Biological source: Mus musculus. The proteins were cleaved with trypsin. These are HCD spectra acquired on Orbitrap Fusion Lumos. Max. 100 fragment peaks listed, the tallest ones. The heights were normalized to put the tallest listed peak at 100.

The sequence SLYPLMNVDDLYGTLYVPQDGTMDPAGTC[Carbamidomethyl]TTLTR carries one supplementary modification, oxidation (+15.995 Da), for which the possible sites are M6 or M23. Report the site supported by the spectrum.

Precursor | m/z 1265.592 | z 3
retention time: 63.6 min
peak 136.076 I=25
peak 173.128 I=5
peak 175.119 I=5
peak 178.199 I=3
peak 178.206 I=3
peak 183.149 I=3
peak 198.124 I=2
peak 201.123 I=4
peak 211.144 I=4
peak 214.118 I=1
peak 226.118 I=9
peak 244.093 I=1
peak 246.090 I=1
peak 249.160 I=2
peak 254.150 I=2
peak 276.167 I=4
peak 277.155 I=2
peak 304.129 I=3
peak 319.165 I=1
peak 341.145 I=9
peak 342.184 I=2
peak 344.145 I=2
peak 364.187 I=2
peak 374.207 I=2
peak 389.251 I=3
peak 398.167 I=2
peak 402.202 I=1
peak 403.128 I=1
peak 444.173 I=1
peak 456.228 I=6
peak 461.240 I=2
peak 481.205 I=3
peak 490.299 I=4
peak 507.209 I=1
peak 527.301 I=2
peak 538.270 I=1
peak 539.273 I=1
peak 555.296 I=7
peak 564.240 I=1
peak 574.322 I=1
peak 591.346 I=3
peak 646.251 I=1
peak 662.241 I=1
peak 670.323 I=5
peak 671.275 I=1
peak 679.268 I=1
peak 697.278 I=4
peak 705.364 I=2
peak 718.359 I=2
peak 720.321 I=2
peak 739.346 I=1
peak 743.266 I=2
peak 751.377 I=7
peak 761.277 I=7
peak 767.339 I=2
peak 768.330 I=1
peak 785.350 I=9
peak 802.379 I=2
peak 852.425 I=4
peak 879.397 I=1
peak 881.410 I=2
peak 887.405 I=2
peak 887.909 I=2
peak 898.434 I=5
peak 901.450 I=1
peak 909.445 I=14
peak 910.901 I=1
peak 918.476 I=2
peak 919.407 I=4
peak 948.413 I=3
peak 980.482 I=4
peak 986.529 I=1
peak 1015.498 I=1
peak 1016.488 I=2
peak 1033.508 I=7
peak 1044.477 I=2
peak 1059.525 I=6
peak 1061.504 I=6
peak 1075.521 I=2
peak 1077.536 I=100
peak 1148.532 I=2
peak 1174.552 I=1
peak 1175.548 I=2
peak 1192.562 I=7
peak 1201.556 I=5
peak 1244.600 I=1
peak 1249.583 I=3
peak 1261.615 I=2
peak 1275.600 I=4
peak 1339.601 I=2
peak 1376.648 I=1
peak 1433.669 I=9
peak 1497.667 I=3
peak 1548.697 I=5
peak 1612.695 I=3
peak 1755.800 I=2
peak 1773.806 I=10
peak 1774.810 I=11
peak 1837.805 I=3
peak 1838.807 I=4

With the modification at M23, the peptide reads SLYPLMNVDDLYGTLYVPQDGTM[Oxidation]DPAGTC[Carbamidomethyl]TTLTR. y17^2+ at 919.407, b9 at 1033.508 and y17 at 1837.805 can be explained by M23 but not by M6.

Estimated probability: 0.99
Annotated peaks:
136.076	imm. Y
173.128	a2
175.119	y1
183.149	internal-PL-CO
198.124	internal-PQ-CO
201.123	b2
211.144	internal-PL
214.118	internal-NV
226.118	internal-PQ
244.093	internal-QD
246.090	internal-MN
249.160	internal-LY-CO
276.167	y2
277.155	internal-LY
341.145	internal-PQD
342.184	internal-PLM
344.145	internal-DDL
364.187	b3
374.207	internal-LYP
389.251	y3
398.167	internal-PQDG
444.173	internal-NVDD
456.228	internal-PLMN
461.240	b4
490.299	y4
507.209	internal-DDLY
539.273	y10^2+
555.296	internal-PLMNV
574.322	b5
591.346	y5
646.251	internal-PQDGTM[Oxidation]
670.323	internal-PLMNVD
705.364	b6
751.377	y6
802.379	b7-NH3
852.425	y7
887.405	y17-CH4SO^2+
887.909	y17-CH4SO^2+ 13C
901.450	b8-NH3
909.445	y8
910.901	y17-NH3^2+
918.476	b8
919.407	y17^2+
980.482	y9
1015.498	b9-H2O
1033.508	b9
1059.525	y10-H2O
1077.536	y10
1148.532	b10
1174.552	y11-H2O
1192.562	y11
1261.615	b11
1275.600	y12-CH4SO
1339.601	y12
1376.648	y13-CH4SO
1433.669	y14-CH4SO
1497.667	y14
1548.697	y15-CH4SO
1612.695	y15
1773.806	y17-CH4SO
1774.810	y17-CH4SO 13C
1837.805	y17
1838.807	y17 13C